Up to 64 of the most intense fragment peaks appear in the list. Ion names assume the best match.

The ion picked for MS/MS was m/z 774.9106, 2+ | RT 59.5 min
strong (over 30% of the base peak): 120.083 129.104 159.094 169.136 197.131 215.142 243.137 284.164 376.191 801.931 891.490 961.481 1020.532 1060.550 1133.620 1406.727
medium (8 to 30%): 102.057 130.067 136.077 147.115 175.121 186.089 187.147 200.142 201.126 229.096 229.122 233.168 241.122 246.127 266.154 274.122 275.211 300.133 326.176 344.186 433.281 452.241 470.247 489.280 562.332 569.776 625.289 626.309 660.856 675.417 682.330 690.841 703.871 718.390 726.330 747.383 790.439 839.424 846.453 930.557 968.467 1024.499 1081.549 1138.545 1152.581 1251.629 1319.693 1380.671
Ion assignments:
imm(F)	120.083
y1	175.121
a2	201.126
b2	229.122
b3	376.191
b4	489.280
y12²⁺	660.856
y8	846.453
y9	961.481
y10	1060.550
Peptide: IDFLVDGGVDQSKR
How sure: medium, 75%
Close rivals: anything else - very low, 25%
Measured neutral mass: 1547.807 Da

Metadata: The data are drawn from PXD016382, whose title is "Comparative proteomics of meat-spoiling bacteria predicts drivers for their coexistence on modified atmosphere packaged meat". Sample details: material: bacterial cells; medium: meat simulation medium; time: exponential growth phase. Protease: trypsin. The peptide ions were fragmented by HCD; the mass spectrometer was Q Exactive HF-X.